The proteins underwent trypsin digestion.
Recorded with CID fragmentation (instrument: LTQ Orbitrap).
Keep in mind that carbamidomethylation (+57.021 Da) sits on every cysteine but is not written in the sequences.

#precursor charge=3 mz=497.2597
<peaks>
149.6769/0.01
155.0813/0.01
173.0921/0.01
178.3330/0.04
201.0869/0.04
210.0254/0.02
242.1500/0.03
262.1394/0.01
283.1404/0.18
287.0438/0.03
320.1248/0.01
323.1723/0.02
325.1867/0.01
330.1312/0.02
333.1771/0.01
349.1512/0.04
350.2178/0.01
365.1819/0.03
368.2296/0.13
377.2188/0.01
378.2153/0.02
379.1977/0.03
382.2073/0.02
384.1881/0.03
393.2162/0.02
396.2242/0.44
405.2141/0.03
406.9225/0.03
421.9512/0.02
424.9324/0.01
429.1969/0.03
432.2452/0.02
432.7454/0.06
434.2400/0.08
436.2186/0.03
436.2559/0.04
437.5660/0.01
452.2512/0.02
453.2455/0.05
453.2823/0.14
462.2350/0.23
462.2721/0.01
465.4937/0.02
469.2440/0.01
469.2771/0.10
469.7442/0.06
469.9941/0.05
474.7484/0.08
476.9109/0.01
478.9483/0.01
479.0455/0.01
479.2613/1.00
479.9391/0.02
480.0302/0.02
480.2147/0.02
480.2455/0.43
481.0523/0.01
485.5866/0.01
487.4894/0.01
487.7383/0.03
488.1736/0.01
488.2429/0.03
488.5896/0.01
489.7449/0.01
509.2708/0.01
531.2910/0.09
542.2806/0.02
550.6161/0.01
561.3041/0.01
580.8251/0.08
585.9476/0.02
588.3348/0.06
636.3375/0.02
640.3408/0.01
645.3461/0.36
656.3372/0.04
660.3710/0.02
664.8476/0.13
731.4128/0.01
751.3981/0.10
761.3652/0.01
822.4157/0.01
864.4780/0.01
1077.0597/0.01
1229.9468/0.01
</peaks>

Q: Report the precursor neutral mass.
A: Neutral mass = 3 × (m/z − 1.00728) = 1488.757 Da.

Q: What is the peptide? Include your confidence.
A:
  AEEVLYITHATSR (almost certain)

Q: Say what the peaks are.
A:
434.2400 y4
393.2162 y7++
474.7484 y8++
531.2910 y9++
580.8251 y10++
645.3461 y11++
201.0869 b2
330.1312 b3
429.1969 b4
542.2806 b5
636.3375 y11-H2O++
173.0921 a2

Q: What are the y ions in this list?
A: y4, y7, y8, y9, y10 and y11.

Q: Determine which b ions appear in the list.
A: b2, b3, b4 and b5.